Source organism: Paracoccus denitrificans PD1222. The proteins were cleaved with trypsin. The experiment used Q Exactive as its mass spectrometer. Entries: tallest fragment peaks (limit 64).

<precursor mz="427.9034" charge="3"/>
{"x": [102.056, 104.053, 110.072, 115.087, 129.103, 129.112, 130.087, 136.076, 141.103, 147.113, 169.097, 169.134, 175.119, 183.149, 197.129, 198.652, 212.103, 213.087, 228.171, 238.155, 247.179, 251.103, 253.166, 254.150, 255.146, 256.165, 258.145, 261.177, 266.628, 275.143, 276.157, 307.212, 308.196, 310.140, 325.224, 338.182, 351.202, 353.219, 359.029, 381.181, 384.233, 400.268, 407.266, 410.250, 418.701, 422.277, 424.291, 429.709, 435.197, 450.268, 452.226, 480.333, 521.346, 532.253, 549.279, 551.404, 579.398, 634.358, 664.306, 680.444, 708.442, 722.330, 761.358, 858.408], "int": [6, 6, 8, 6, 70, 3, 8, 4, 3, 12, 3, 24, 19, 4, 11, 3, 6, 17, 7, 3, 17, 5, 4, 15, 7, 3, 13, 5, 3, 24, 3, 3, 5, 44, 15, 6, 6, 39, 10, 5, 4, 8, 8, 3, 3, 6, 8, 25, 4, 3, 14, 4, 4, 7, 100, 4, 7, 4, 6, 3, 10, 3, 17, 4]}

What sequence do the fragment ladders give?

Neutral mass 1280.688 Da (precursor m/z 427.9034, 3+).

y ladder from the C-terminus, baseline water + proton = 19.018:
y1 175.119: +156.101 = R
y2 338.182: +163.063 = Y
y3 452.226: +114.044 = N
y4 549.279: +97.053 = P
y5 664.306: +115.027 = D
y6 761.358: +97.052 = P
y7 858.408: +97.050 = P
Last y ion to MH+: 423.29 = an open gap

b series read N-terminus first; origin at a proton (1.007):
b2 228.171: +227.164 = tentatively K + V, order unknown
b3 325.224: +97.053 = P
b4 424.291: +99.067 = V
b5 521.346: +97.055 = P

Reading, N- to C-terminus: [227.164 Da]PVPPDPNYR (unresolved stretches are given as masses).

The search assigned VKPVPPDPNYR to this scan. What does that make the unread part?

VK weighs 227.163, for the gap of 227.164.
The peptide's calculated mass is 1280.688 Da.

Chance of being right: 99%
What each peak is:
  129.112 immonium R
  136.076 immonium Y
  169.134 int. PV-CO
  175.119 y1
  197.129 int. PV
  212.103 int. PN
  213.087 int. PD
  228.171 b2
  261.177 b5²⁺
  266.628 y4-NH3²⁺
  275.143 y4²⁺
  307.212 b3-H2O
  308.196 b3-NH3
  310.140 int. PPD
  325.224 b3
  338.182 y2
  381.181 y6²⁺
  407.266 b4-NH3
  422.277 int. KPVP
  424.291 b4
  429.709 y7²⁺
  435.197 y3-NH3
  452.226 y3
  521.346 b5
  532.253 y4-NH3
  549.279 y4
  664.306 y5
  761.358 y6
  858.408 y7